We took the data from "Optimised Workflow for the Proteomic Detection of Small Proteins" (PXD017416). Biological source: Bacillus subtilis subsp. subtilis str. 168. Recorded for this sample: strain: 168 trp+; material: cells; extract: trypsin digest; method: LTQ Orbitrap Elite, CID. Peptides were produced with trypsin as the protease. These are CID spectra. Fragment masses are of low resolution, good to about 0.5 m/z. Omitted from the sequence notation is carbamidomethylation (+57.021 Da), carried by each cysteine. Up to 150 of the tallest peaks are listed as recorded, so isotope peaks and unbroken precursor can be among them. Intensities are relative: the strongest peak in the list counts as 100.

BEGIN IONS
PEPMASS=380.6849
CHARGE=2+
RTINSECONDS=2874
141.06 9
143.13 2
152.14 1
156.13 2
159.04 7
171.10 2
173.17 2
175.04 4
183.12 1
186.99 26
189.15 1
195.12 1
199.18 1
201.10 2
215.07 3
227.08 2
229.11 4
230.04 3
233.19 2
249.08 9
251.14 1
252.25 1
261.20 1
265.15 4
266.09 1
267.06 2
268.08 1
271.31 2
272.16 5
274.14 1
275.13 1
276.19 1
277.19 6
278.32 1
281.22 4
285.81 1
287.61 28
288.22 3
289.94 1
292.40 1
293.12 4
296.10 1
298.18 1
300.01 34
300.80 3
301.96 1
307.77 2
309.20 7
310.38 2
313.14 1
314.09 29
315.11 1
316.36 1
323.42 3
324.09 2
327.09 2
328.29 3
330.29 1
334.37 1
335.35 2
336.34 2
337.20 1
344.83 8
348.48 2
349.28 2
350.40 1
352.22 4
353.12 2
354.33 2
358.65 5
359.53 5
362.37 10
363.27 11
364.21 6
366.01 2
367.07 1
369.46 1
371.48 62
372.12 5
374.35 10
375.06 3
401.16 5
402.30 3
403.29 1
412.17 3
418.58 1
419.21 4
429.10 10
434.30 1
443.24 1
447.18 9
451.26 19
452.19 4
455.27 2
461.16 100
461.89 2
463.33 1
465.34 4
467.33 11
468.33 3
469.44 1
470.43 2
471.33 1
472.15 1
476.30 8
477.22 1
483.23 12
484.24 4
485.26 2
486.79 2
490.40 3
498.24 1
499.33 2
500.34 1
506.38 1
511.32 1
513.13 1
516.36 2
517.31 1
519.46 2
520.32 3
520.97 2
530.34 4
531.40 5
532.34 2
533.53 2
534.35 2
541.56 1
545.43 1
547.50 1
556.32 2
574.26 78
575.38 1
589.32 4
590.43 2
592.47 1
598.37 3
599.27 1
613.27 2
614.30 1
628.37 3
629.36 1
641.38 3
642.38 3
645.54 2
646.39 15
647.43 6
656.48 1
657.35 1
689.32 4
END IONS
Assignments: 159.04: a2; 186.99: b2; 272.16: a3; 287.61: y5++; 300.01: b3; 314.09: y3; 371.48: precursor-H2O++; 429.10: b4-H2O; 447.18: b4; 461.16: y4; 574.26: y5; 575.38: y5 iso1; 689.32: y6
Peptide: ADIFSAH
Conf.: 0.99
Modifications: none
Molecular formula: C34H49N9O11
Calculated mass: 759.3552 Da
Precursor mass error: +0.1 ppm
Intensity explained: 50%
Protein: Phosphoenolpyruvate-protein phosphotransferase (ptsI, P08838)
Position in protein: 70-76
Taxon: Bacillus subtilis
Neutral mass: 759.355 Da
Termini: one end was not made by the enzyme